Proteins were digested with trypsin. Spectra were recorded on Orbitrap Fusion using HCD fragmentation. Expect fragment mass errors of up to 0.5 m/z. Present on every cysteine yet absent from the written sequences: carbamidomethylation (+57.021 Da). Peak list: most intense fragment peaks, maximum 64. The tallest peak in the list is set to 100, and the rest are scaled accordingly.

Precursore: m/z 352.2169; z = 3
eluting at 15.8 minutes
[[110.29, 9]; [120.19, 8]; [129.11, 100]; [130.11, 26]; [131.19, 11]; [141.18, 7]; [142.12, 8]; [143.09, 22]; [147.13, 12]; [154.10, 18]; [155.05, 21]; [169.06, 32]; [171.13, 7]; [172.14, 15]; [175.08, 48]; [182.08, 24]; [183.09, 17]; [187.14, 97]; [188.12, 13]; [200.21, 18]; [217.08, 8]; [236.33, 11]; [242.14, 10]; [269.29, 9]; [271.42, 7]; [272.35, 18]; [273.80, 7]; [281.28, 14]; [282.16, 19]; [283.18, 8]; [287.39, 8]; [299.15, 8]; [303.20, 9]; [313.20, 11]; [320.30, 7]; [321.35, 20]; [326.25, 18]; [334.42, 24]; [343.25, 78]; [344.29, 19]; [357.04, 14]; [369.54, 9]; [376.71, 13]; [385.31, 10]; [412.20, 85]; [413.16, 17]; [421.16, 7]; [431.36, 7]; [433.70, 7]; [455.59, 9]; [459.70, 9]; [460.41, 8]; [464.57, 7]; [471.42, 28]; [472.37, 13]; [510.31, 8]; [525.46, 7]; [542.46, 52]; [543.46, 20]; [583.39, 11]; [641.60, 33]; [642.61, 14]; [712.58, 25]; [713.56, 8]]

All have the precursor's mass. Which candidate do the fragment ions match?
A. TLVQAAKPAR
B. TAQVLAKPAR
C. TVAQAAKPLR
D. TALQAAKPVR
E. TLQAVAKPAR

E. Count of matched b and y ions: 10 for A, 9 for B, 5 for C, 5 for D and 12 for E.

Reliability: 99%
Assignments:
mz,ion
175.08,y1
187.14,a2
236.33,y4^2
321.35,y6^2
326.25,b3-NH3 or y3-NH3
343.25,y3 or b3
357.04,y7^2 or b7^2
421.16,y8^2
471.42,y4
525.46,y5-NH3
542.46,y5
543.46,y5 iso1
641.60,y6
642.61,y6 iso1
712.58,y7 or b7